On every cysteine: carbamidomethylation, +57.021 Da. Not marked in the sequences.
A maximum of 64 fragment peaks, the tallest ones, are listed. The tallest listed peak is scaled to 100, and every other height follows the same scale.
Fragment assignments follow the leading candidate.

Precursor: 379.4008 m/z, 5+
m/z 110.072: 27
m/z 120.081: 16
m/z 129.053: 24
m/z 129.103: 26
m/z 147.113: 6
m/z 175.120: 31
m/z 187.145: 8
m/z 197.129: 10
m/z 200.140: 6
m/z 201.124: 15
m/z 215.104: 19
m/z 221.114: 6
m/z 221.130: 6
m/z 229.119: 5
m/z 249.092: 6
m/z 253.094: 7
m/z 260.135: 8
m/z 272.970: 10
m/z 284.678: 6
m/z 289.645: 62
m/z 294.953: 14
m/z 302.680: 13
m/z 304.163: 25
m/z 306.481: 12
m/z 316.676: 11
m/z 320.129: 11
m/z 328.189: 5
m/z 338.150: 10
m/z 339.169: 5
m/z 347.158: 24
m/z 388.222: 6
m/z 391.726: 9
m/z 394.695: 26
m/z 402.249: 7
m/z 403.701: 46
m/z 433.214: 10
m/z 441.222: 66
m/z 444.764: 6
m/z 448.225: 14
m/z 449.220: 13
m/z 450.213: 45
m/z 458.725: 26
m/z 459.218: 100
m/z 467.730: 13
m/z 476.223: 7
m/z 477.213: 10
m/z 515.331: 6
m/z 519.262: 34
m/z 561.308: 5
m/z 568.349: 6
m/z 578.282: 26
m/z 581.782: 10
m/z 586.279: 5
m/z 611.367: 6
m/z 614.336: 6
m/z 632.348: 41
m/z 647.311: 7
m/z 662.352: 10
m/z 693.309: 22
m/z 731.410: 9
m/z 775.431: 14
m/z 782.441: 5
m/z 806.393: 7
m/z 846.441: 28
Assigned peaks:
y1 +R 175.120
y2 +E 304.163
y3 +H 441.222
y3^2+ 221.114
y4 +H 578.282
y4^2+ 289.645
y5 +D 693.309
y5^2+ 347.158
y6 +L 806.393
y6^2+ 403.701
y7^2+ +Q 467.730
y9^2+ +DI 581.782
b2 +AK 200.140
b4 +TM[Oxidation] 448.225
b5 +A 519.262
b5^2+ 260.135
b6 +L 632.348
b6^2+ 316.676
b7 +V 731.410
b8 +D 846.441
y5-H2O^2+ 338.150
y6-H2O^2+ 394.695
y7-H2O^2+ 458.725
y7-NH3^2+ 459.218
b6-CH4SO 568.349
b6-H2O 614.336
b8-CH4SO 782.441
internal DI-CO 201.124
internal VD 215.104
internal DI 229.119
internal TM[Oxidation] 249.092
internal DH 253.094
internal TM[Oxidation]A 320.129
internal LVD 328.189
internal TM[Oxidation]AL 433.214
Imm-H 110.072
Potential peptides:
#1 AKTM[Oxidation]ALVDIQLDHHER | confident
Mods: oxidation on M4
Chemical formula: C80H133N25O26S
Monoisotopic mass: 1891.9574 Da
Mass error: +5.4 ppm
Cleavages seen: 13 of 15
From protein: Platelet-derived growth factor D (PDGFD, Q9GZP0)
Position in protein: 344-359
Species: Homo sapiens
Residues the ladder does not order: A1-K2, T3-M4

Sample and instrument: The biological material was derived from Homo sapiens. Enzyme: trypsin. Fragmentation | HCD.